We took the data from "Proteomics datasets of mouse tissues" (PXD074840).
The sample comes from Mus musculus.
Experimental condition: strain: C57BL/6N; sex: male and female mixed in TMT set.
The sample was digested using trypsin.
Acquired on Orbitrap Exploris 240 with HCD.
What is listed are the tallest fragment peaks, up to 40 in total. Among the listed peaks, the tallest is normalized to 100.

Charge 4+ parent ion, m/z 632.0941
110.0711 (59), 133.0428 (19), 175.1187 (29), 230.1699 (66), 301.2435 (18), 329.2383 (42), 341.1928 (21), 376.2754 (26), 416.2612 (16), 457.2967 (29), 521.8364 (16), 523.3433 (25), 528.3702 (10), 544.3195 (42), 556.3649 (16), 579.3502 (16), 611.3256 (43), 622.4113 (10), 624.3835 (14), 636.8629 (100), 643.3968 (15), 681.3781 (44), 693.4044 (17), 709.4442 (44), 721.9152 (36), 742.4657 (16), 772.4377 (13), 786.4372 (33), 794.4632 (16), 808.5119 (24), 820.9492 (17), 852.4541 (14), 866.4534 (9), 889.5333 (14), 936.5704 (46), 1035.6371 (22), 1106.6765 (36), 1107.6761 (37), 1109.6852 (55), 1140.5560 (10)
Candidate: (tmt)-IK(tmt)LNDDDLGEC(cam)LHQIQR (very high, 99%)
Mods: a TMT 6/10/11-plex tag on the N-terminus, a TMT 6/10/11-plex tag on K2 and carbamidomethylation on C11; Calculated monoisotopic mass: 2524.3474 Da; Mass error: -0.0 ppm; Intensity explained: 48%; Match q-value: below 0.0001; Protein match: Cubilin (Cubn, Q9JLB4); Position in protein: 68-84; Taxon: Mus musculus; Stretches of unproven order: I1-D5, I15-Q16
Fragment ions:
110.0711	H immonium
133.0428	C(cam) immonium
175.1187	y1
230.1699	tag ion
341.1928	y5++
416.2612	y3
521.8364	b5++
544.3195	y4
579.3502	b6++
636.8629	b7++
681.3781	y5
693.4044	b8++
721.9152	b9++
786.4372	b10++
794.4632	y6
866.4534	b11++
1140.5560	y9
Further peaks fit a co-eluting peptide: (tmt)-VQVSVFK(tmt) (2+, m/z 632.91): y1 376.2754, b2 457.2967, y2 523.3433, b3 556.3649, y3 622.4113, b4 643.3968, y4 709.4442, b5 742.4657, y5 808.5119, b6 889.5333, y6 936.5704